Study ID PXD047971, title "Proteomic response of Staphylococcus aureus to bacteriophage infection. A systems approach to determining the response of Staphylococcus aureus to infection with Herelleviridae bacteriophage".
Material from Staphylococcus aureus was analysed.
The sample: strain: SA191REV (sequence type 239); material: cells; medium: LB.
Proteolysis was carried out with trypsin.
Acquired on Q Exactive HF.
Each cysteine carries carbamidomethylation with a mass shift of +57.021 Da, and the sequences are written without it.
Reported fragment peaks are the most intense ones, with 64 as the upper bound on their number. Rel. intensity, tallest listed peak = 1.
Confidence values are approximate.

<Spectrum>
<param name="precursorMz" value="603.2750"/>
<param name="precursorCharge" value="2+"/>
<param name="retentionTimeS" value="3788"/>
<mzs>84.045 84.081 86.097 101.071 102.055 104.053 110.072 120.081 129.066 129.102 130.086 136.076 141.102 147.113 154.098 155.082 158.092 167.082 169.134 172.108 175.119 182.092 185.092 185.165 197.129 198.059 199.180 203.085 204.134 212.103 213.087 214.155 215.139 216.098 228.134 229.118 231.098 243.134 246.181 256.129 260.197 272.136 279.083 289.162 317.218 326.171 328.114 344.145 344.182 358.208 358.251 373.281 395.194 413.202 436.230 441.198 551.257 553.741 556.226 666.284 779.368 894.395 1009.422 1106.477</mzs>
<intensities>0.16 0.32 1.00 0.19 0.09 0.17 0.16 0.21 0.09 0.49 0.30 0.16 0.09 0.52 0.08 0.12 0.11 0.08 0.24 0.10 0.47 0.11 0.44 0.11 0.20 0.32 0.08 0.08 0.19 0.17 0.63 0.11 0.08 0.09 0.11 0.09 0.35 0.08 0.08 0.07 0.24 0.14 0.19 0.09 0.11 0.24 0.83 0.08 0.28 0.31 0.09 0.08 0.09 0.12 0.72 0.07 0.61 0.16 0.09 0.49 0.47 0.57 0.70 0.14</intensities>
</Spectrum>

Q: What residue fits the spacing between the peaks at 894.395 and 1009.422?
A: The difference is 115.027, which corresponds to aspartate (D), residue mass 115.027.

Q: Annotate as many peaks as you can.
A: {"y(1)": 175.119, "y(2)": 289.162, "y(3)": 436.230, "y(4)": 551.257, "y(5)": 666.284, "y(6)": 779.368, "y(7)": 894.395, "y(8)": 1009.422, "y(9)": 1106.477, "y(9)²⁺": 553.741, "b(2)": 197.129, "y(1)-NH3": 158.092, "y(2)-NH3": 272.136, "a(2)": 169.134, "PD-CO internal": 185.092, "PD internal": 213.087, "DL internal": 229.118, "PDD internal": 328.114, "DDL internal": 344.145, "PDDL internal": 441.198, "PDDLD internal": 556.226, "imm L/I": 86.097, "imm F": 120.081}

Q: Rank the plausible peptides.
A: {"VPDDLDDFNR": "99%"}